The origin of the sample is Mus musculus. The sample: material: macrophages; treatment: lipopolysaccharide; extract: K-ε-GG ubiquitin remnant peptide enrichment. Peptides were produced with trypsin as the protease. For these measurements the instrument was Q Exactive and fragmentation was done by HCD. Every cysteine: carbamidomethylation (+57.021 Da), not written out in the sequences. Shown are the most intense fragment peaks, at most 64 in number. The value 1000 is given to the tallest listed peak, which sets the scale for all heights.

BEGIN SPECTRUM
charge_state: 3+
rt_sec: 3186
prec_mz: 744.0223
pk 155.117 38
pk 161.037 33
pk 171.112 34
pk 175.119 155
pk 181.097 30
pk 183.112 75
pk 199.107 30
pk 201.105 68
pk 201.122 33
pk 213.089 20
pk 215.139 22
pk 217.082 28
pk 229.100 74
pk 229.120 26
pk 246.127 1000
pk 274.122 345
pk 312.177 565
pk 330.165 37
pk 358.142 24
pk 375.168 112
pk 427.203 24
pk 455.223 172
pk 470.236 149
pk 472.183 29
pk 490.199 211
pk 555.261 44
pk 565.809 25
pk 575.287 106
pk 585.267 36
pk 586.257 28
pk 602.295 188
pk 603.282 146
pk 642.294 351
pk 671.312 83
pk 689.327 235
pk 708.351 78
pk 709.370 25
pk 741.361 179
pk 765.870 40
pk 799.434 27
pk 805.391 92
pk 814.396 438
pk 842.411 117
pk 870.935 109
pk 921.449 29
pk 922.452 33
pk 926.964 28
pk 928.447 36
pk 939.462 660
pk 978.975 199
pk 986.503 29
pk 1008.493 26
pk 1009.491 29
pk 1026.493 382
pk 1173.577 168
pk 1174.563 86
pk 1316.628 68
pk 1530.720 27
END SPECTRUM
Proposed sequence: CLTDLPDK(gg)FSPTVSQDHR
Reliability: 0.99
Elemental formula: C94H148N28O33S | Calculated monoisotopic mass: 2229.0484 Da | Share of listed intensity explained: 91% | Backbone bonds with an ion: 16 of 17 | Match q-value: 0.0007 | Protein: E3 ubiquitin-protein ligase RNF213 (Rnf213, E9Q555) | Taxon: Mus musculus | Order taken from the database: C1-L2
Peak assignments: int(PT-CO) 171.112, y1 175.119, int(PT-H2O) 181.097, int(TV-H2O) 183.112, int(PT) 199.107, int(TV) 201.122, int(PD) 213.089, int(LT) 215.139, int(TD) 217.082, int(DL) 229.120, a2 246.127, b2 274.122, y2 312.177, int(LTD) 330.165, b3 375.168, y3 427.203, int(PDK(gg)) 455.223, y8^2 470.236, b4-H2O 472.183, b4 490.199, y4 555.261, a5 575.287, b5-H2O 585.267, int(PDK(gg)F) 602.295, b5 603.282, y5 642.294, int(PDK(gg)FS) 689.327, y11^2 708.351, y6 741.361, y12^2 765.870, y13-H2O^2 805.391, y13^2 814.396, y7 842.411, y14^2 870.935, y8-H2O 921.449, y8-H2O+i 922.452, y15^2 928.447, y8 939.462, y16^2 978.975, y9-H2O 1008.493, y9-H2O+i 1009.491, y9 1026.493, y10 1173.577, y12 1530.720